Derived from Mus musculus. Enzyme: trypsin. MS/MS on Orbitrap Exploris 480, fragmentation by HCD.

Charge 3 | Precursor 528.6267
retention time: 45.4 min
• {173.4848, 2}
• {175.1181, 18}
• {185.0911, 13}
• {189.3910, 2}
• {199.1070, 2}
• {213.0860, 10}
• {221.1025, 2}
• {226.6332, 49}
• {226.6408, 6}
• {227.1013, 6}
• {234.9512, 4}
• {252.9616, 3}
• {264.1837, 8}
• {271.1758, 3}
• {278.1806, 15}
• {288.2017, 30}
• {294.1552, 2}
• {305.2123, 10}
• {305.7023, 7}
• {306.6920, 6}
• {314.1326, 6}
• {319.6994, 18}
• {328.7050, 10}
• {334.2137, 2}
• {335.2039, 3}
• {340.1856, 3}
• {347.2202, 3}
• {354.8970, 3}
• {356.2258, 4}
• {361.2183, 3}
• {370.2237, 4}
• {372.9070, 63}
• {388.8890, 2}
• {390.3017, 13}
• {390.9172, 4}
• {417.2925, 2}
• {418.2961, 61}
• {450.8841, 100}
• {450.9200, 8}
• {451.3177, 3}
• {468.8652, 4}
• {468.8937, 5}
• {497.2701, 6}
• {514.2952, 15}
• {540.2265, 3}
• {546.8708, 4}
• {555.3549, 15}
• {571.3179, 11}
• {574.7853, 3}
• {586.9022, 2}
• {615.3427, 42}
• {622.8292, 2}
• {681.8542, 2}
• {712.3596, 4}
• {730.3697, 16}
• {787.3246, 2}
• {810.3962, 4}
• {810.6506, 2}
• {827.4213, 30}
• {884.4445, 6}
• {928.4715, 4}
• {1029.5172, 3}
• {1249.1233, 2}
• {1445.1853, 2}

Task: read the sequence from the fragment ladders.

A precursor at m/z 528.6267 with charge 3+ means a neutral mass of 1582.858 Da.

Reading from the C-terminal end, the y series starts at water plus a proton (19.018):
y1 175.1181: +156.1003 = R
y2 288.2017: +113.0836 = L/I
y4 514.2952: +226.0935 = tentatively E + P, order unknown
y5 615.3427: +101.0475 = T
y6 730.3697: +115.0270 = D
y7 827.4213: +97.0516 = P
y8 928.4715: +101.0502 = T
y9 1029.5172: +101.0457 = T
Last y -> MH+ (whole peptide): 554.35 = tentatively H + L/I, after taking off the terminal +304.21, order unknown

b series, N-terminal end first, starting from the mass of a proton (1.007):
b1 418.2961: +417.2888 = L/I with the terminal +304.21
b2 555.3549: +137.0588 = H

Result: [TMTpro]-LHTTPDT(226.0935 Da)LR, incomplete where a mass is shown. L = Leu or Ile.

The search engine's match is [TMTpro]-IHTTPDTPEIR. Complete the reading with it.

226.0935 Da is PE, whose residues add up to 226.095.
The whole peptide comes to 1582.864 Da, against 1582.858 measured.

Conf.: 0.99
Fragment annotation:
175.12  y1
185.09  int(PD-CO)
199.11  int(TP)
213.09  int(PD)
227.10  int(PE)
271.18  y2-NH3
278.18  b2++
288.20  y2
305.21  whole tag
314.13  int(TPD)
319.70  b3-H2O++
328.71  b3++
340.19  int(PEI)
370.22  b4-H2O++
390.30  a1
418.30  b1
497.27  y4-NH3
514.30  y4
540.23  int(PDTPE)
555.35  b2
574.79  y10-H2O++
615.34  y5
712.36  y6-H2O
730.37  y6
810.40  y7-NH3
827.42  y7
928.47  y8
1029.52  y9